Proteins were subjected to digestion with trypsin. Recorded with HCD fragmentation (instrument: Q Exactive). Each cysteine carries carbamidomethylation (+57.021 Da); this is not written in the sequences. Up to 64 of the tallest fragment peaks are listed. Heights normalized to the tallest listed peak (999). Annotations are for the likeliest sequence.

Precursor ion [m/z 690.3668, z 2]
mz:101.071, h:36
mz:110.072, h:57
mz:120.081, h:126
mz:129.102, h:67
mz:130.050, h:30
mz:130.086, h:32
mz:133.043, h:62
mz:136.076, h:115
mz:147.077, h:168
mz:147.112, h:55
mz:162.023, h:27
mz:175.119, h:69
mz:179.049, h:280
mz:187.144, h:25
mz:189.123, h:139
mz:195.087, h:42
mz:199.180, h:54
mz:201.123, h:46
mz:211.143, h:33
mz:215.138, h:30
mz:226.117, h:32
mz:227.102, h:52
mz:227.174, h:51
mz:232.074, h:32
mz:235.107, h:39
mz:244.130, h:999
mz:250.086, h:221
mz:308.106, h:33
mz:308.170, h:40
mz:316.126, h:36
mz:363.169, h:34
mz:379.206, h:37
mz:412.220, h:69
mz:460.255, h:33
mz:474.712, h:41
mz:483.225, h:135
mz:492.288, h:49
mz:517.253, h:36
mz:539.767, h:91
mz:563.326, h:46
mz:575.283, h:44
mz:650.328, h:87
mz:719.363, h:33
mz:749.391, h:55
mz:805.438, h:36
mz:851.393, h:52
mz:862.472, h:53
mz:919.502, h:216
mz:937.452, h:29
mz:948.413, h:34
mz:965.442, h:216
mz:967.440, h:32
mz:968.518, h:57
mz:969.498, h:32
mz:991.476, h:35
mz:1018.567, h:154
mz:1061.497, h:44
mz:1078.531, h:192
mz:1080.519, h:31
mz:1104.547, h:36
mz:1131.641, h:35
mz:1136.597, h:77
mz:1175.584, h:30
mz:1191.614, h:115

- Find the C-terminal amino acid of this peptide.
  That is glycine (G).

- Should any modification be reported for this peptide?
  No reportable modification.

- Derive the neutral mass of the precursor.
  Neutral mass: 1378.719 Da; formula: (m/z − 1.00728) × 2.

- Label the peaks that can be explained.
  y2 = 189.123, b2 = 195.087, b3 = 308.170, b6 = 650.328, b8 = 851.393, b9 = 965.442, b9^2 = 483.225, b10 = 1078.531, b10^2 = 539.767, b11 = 1191.614, b9-17 = 948.413, b9-17^2 = 474.712, b10-17 = 1061.497, a9 = 937.452, int SNN = 316.126, immonium H = 110.072

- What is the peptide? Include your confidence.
  GHLDNISNNLLIG
Match probability: 99%
Other possibilities: n/a

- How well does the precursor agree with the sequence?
  m/z (calc) = 690.3675; error = -1.0 ppm.

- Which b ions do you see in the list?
  b2, b3, b6, b8, b9, b10 and b11.

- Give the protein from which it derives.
  Aconitate hydratase, mitochondrial (ACO2, Q99798, Homo sapiens), residues 608 to 620 (not unique: other genes encoding it, 15).